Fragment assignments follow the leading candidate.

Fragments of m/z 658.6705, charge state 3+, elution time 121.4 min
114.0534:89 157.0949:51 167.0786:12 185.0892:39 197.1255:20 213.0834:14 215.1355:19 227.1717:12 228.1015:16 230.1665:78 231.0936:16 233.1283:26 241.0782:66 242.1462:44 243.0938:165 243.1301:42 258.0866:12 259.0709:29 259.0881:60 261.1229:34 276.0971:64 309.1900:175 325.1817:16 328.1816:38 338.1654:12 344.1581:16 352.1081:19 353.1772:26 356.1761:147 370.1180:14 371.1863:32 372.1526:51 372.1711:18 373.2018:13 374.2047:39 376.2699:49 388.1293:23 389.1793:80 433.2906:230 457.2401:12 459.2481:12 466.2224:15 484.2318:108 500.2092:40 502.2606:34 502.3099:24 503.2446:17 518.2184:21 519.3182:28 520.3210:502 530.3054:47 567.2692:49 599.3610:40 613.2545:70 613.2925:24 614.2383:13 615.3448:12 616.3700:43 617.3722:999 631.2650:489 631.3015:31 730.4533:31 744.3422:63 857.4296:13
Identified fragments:
376.2699: y1
433.2906: y2
520.3210: y3
617.3722: y4
309.1900: y4^2
730.4533: y5
114.0534: b1
243.0938: b2
356.1761: b3
484.2318: b4
631.2650: b5
744.3422: b6
857.4296: b7
502.3099: y3-18
599.3610: y4-18
338.1654: b3-18
466.2224: b4-18
567.2692: b5-64
613.2545: b5-18
614.2383: b5-17
328.1816: a3
157.0949: PS-28 internal
167.0786: PS-18 internal
185.0892: PS internal
215.1355: EL-28 internal
227.1717: LL internal
231.0936: EE-28 internal
233.1283: M[Oxidation]L-28 internal
241.0782: EE-18 internal
242.1462: LQ internal
243.1301: EL internal
259.0881: EE internal
261.1229: M[Oxidation]L internal
276.0971: QM[Oxidation] internal
353.1772: ELQ-18 internal
370.1180: EEE-18 internal
371.1863: ELQ internal
372.1711: LEE internal
374.2047: M[Oxidation]LL internal
388.1293: EEE internal
389.1793: LQM[Oxidation] internal
502.2606: LQM[Oxidation]L internal
503.2446: M[Oxidation]LLE internal
518.2184: ELQM[Oxidation] internal
230.1665: cleaved tag
Best hit: [Acetyl]-AELQM[Oxidation]LLEEEIPSGK[TMT6plex] (confidence 99%)
Precursor error: -16.9 ppm
Bond coverage: 12 of 14
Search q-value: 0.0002
Source protein: Abl interactor 1 (Abi1, Q8CBW3)
Species: Mus musculus

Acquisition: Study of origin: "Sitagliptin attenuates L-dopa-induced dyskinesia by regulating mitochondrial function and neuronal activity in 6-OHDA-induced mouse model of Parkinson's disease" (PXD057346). Sample from Mus musculus. Experimental condition: run type: fraction series; material: striatum; mixed conditions: vehicle + L-dopa and sitagliptin + L-dopa; fraction: fraction 05. The protease used was trypsin. Instrument: Orbitrap Exploris 240 (fragmentation by HCD).